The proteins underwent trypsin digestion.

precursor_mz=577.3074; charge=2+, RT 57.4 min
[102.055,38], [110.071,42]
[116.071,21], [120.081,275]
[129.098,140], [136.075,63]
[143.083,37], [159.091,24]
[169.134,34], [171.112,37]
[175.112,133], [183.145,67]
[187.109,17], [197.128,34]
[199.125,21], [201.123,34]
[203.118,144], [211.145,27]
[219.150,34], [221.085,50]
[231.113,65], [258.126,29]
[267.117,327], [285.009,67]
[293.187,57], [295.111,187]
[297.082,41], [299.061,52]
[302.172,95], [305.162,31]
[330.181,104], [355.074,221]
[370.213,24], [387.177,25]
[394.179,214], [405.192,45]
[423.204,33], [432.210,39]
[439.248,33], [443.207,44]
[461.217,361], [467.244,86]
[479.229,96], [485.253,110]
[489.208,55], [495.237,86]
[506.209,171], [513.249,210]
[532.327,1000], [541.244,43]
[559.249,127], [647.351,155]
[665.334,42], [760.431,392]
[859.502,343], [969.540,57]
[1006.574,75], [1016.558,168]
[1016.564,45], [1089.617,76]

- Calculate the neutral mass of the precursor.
  Using (m/z − 1.00728) × 2, the mass is 1152.600 Da.

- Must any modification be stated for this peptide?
  Affirmative: oxidation on M1.

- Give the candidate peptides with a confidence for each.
  M[+15.9949]FVLDPIFR (almost certain)

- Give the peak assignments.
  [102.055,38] ?, [110.071,42] ?
[116.071,21] ?, [120.081,275] Imm-F
[129.098,140] ?, [136.075,63] ?
[143.083,37] ?, [159.091,24] ?
[169.134,34] ?, [171.112,37] ?
[175.112,133] ?, [183.145,67] ?
[187.109,17] ?, [197.128,34] ?
[199.125,21] ?, [201.123,34] ?
[203.118,144] ?, [211.145,27] int. PI
[219.150,34] ?, [221.085,50] ?
[231.113,65] b2-CH4SO, [258.126,29] ?
[267.117,327] a2, [285.009,67] ?
[293.187,57] ?, [295.111,187] b2
[297.082,41] ?, [299.061,52] ?
[302.172,95] ?, [305.162,31] y2-NH3
[330.181,104] b3-CH4SO, [355.074,221] ?
[370.213,24] ?, [387.177,25] ?
[394.179,214] b3, [405.192,45] ?
[423.204,33] ?, [432.210,39] ?
[439.248,33] ?, [443.207,44] ?
[461.217,361] ?, [467.244,86] ?
[479.229,96] ?, [485.253,110] ?
[489.208,55] ?, [495.237,86] ?
[506.209,171] ?, [513.249,210] ?
[532.327,1000] y4, [541.244,43] ?
[559.249,127] ?, [647.351,155] y5
[665.334,42] ?, [760.431,392] y6
[859.502,343] y7, [969.540,57] ?
[1006.574,75] y8, [1016.558,168] ?
[1016.564,45] ?, [1089.617,76] ?

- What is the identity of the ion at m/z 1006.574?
  m/z 1006.574, ion y8, the last 8 residues (FVLDPIFR), charge 1+.

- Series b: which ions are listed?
  b2 and b3.

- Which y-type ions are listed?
  y4, y5, y6, y7 and y8.

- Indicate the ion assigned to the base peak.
  The signal at m/z 532.327 is annotated y4: the last 4 residues (PIFR), charge 1+.